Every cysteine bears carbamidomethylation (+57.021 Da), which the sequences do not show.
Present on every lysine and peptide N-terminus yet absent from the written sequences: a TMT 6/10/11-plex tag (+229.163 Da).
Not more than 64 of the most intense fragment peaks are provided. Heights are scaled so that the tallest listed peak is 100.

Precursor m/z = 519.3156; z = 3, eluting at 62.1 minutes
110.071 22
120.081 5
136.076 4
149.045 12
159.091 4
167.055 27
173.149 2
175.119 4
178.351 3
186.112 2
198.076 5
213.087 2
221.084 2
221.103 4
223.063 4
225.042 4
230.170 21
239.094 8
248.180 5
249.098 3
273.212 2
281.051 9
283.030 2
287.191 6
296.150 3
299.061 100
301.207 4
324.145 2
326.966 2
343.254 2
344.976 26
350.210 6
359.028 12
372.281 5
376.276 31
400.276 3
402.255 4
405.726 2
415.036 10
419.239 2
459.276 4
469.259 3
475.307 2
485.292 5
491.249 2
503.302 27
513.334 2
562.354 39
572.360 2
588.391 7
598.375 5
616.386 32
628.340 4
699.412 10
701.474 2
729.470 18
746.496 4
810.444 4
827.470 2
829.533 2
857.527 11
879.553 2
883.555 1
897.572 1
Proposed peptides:
#1 ATTILQHWK (prob. 99%)
Elemental formula: C67[13C]8H120N16[15N]2O17 | Calculated mass: 1554.9288 Da | Precursor error: -2.5 ppm | Cleavages seen: 8 of 8 | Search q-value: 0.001 | Protein: DNA-dependent protein kinase catalytic subunit (PRKDC, P78527) | Species: Homo sapiens | Peptide ends: one end was not made by the enzyme
Matched peaks: 376.276 is y1, 562.354 is y2, 699.412 is y3, 350.210 is y3^2+, 827.470 is y4, 301.207 is b1, 402.255 is b2, 503.302 is b3, 616.386 is b4, 729.470 is b5, 857.527 is b6, 810.444 is y4-17, 405.726 is y4-17^2+, 485.292 is b3-18, 598.375 is b4-18, 273.212 is a1, 475.307 is a3, 588.391 is a4, 701.474 is a5, 829.533 is a6, 296.150 is int HW-28, 324.145 is int HW, 110.071 is immonium H, 159.091 is immonium W, 230.170 is tag ion

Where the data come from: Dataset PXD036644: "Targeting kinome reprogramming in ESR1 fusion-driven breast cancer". The study's record names Homo sapiens and Mus musculus. Protease used: trypsin. MS/MS on LTQ Orbitrap, fragmentation by HCD.